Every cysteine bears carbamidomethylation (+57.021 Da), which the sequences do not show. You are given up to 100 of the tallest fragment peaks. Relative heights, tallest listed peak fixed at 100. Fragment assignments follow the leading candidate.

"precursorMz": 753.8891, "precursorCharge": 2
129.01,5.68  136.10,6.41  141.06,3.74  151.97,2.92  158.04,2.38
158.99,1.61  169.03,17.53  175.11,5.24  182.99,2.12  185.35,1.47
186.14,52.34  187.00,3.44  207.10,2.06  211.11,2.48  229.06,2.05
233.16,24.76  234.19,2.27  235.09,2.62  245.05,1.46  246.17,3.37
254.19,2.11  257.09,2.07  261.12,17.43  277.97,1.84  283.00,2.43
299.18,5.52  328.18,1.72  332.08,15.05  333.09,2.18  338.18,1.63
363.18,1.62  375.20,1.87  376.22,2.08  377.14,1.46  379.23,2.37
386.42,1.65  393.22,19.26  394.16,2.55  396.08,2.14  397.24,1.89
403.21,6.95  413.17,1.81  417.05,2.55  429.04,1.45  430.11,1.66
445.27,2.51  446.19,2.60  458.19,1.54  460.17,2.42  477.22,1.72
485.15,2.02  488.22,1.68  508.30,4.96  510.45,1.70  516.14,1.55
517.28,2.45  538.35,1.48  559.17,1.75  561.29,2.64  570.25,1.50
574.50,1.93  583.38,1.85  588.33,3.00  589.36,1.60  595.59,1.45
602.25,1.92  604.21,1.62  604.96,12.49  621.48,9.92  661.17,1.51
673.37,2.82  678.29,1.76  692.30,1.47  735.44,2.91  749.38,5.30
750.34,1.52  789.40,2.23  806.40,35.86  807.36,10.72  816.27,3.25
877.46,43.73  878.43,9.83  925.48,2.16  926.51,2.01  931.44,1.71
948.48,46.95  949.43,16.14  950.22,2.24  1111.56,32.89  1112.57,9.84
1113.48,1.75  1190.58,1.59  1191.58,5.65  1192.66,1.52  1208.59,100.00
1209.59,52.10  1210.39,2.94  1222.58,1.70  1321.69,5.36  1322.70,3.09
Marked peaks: 1208.59 y11, 186.14 b2, 1209.59 y11 13C, 948.48 y9, 877.46 y8, 806.40 y7, 1111.56 y10, 393.22 y3, 169.03 b2-NH3, 949.43 y9 13C, 604.96 y11(2+), 807.36 y7 13C, 621.48 y5, 1112.57 y10 13C, 878.43 y8 13C, 136.10 Imm-Y, 1191.58 y11-NH3, 299.18 b3, 1321.69 y12, 749.38 y6, 175.11 y1, 508.30 y4, 246.17 y2, 1322.70 y12 13C, 673.37 a7, 394.16 y3 13C, 379.23 b4-NH3, 789.40 y7-NH3, 396.08 b4, 376.22 y3-NH3, 229.06 y2-NH3, 1192.66 y11-NH3 13C, 750.34 y6 13C
Match: GQLPYAAGQLDFAR
Match probability: 99%
PTMs: none
Calculated monoisotopic mass: 1505.7627 Da
Matched intensity: 73%
Cleavages seen: 12 of 13
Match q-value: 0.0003
Measured neutral mass: 1505.764 Da
Order taken from the database: G1-Q2

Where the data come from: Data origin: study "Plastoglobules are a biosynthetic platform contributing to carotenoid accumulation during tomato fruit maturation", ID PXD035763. The specimen is from Solanum lycopersicum. Conditions of this sample: strain: Micro-Tom; material: fruit plastoglobules. Digest: trypsin. Measurements were performed with Orbitrap Exploris 480 as the instrument. Fragment tolerance: 0.5 m/z.